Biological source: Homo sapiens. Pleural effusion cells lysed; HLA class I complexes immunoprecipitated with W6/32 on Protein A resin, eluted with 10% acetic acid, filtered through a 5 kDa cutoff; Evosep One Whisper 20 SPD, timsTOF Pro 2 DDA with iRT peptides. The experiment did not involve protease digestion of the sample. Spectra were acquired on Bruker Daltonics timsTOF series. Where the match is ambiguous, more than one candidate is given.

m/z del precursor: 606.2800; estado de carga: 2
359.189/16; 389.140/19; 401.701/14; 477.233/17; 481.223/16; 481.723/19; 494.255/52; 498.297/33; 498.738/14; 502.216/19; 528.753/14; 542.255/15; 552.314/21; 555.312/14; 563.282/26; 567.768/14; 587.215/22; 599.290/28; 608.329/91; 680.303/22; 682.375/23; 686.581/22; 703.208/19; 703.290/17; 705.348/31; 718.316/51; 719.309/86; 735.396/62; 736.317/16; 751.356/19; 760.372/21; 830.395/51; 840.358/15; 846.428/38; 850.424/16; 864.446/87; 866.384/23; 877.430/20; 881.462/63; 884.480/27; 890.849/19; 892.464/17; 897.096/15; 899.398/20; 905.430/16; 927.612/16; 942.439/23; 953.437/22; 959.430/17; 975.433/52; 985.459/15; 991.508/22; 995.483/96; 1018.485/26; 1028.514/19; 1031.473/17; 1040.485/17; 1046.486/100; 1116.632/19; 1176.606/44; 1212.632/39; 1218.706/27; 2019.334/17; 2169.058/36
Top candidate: SEMEQLKEAF (near certain)
PTMs: none | Calculated monoisotopic mass: 1210.5540 Da | Precursor error: -7.0 ppm | Intensity explained: 32% | Cleavages seen: 7 of 9 | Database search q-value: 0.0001 | Organism: Homo sapiens
Ion assignments:
494.26,y4
735.40,y6
864.45,y7
995.48,y8
718.32,b6
846.43,b7
975.43,b8
1046.49,b9
477.23,y4-NH3
359.19,y6-H2O^2
587.22,b5-H2O
1018.49,a9